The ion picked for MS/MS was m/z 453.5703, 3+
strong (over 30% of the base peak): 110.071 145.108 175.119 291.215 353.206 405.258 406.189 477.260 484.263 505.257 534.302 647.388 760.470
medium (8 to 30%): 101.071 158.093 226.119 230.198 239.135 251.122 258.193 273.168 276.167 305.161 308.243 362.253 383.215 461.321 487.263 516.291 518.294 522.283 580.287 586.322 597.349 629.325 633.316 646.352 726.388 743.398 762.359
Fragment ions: y1 at 175.119; y3 at 383.215; y4 at 484.263; y5 at 597.349; y6 at 726.388; y8^2 at 477.260; b2 at 406.189; b3 at 505.257; b4 at 633.316; b5 at 762.359; y1-17 at 158.093; imm. Q at 101.071; imm. H at 110.071; intact tag at 145.108
Top candidate: [iTRAQ4plex]-TC[Carbamidomethyl]VQEITAHR
ID confidence: 99%
Error: -0.3 ppm | Matched intensity: 42% | Bonds covered: 7 of 9 | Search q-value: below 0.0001 | Order not shown by the fragments: T1-C2, A8-H9

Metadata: The sample was obtained from Mus musculus. Conditions of this sample: material: sperm; itraq mix: Cmtm4 knockout and wild type. The digesting enzyme was trypsin. Note that the instrument was Q Exactive.